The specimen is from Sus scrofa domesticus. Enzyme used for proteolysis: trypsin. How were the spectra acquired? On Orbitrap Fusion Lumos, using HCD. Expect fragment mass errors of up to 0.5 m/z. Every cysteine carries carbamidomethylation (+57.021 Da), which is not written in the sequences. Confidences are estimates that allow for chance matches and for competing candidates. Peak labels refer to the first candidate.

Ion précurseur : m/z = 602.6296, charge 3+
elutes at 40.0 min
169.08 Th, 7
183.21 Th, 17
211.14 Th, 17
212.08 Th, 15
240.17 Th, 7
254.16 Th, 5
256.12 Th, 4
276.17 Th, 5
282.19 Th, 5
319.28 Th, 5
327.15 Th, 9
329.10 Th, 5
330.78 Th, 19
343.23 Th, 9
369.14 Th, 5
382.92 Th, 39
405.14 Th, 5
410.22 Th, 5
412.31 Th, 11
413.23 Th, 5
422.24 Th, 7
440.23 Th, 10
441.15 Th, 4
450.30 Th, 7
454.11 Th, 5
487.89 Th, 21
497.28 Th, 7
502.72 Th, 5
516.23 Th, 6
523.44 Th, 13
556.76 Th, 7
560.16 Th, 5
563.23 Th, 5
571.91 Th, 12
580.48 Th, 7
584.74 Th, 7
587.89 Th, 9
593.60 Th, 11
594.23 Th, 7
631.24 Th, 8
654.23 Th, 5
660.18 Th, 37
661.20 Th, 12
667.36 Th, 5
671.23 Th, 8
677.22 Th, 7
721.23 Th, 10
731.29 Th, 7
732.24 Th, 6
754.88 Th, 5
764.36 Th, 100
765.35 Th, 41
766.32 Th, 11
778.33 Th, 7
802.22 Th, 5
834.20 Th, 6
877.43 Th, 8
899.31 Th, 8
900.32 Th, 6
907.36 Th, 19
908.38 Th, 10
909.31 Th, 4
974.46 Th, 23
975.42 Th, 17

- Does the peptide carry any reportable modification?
  Yes, namely oxidation on M3.

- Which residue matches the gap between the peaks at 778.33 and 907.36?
  The spacing comes out at 129.03. That corresponds to glutamate (E), residue mass 129.04.

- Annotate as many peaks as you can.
  660.18 y6; 907.36 b7; 330.78 y6 2+; 661.20 y6 isotope; 908.38 b7 isotope; 631.24 b5; 899.31 y9; 450.30 y9 2+; 778.33 b6; 731.29 y7; 405.14 b3; 502.72 b8 2+; 319.28 y3; 563.23 y5; 802.22 y8

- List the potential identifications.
  KEM[+15.9949]LLFEPAAPEDSGR (99%)

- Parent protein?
  Basement membrane-specific heparan sulfate proteoglycan core protein (A0A481BCW8), residues 3359 to 3374 (shared; other genes: 12).

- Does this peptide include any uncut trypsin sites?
  Cleavage did not occur after K1; the total is 1.

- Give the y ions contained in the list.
  y3, y5, y6, y7, y8 and y9.

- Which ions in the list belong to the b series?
  b3, b5, b6, b7 and b8.